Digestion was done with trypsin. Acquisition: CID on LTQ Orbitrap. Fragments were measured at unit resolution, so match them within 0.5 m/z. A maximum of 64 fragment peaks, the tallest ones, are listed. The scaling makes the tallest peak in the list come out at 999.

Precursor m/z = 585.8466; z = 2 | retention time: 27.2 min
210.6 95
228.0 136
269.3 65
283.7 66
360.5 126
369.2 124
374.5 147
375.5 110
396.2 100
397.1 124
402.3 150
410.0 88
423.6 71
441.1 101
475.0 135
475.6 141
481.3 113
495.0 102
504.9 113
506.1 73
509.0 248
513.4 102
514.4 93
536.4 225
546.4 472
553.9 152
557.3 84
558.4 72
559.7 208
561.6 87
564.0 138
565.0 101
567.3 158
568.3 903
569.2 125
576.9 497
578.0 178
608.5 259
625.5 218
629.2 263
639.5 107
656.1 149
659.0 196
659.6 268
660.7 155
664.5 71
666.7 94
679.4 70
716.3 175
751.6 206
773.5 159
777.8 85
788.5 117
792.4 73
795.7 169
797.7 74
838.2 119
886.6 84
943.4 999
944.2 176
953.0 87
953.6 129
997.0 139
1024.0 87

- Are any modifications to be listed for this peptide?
  No reportable modification.

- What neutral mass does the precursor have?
  1169.679 Da, calculated as (m/z − 1.00728) × 2.

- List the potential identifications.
  VQGNLIATNLK, near certain

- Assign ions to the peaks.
  y9 943.4 | precursor-H2O^2 576.9 | y5 546.4 | y6 659.6 | b6-NH3 608.5 | y10^2 536.4 | b6 625.5 | y9 M+1 944.2 | y3 374.5 | y8 886.6 | b8 797.7 | b7-NH3 679.4

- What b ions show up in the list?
  b6 and b8.

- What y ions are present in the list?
  y3, y5, y6, y8, y9 and y10.